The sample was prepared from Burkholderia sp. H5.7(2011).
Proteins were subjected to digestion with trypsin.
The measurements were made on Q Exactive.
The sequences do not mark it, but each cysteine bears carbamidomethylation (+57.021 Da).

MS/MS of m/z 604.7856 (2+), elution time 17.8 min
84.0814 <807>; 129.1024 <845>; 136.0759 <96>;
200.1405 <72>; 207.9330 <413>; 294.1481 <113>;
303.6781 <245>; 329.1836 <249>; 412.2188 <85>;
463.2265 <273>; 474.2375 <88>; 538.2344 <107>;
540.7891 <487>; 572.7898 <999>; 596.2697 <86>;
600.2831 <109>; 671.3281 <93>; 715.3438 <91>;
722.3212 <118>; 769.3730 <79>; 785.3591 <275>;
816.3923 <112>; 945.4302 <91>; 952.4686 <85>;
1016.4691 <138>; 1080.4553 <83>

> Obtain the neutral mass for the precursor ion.
(m/z − 1.00728) × 2 = 1207.557 Da.

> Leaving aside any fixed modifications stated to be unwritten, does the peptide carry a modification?
Yes, oxidation on M9 and oxidation on M10.

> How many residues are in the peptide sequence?
A total of 11 residues.

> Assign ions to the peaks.
84.0814 -> imm(K-17), 129.1024 -> y1-18, 200.1405 -> b2, 294.1481 -> y2, 329.1836 -> b3, 412.2188 -> b4-18, 474.2375 -> y4-64, 538.2344 -> y4, 572.7898 -> precursor-64^2, 596.2697 -> precursor-17^2, 671.3281 -> b7, 715.3438 -> y7-64, 722.3212 -> y6, 816.3923 -> y8-64, 945.4302 -> y9-64, 1016.4691 -> y10-64, 1080.4553 -> y10

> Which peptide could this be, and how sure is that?
KAETGPSPM[Oxidation]M[Oxidation]K 0.99

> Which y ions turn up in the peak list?
y2, y4, y6 and y10.

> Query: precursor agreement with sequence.
The theoretical value, m/z 604.7861, yields a relative error of -0.9 ppm.

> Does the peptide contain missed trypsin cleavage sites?
The enzyme failed to cut after K1, giving a count of 1.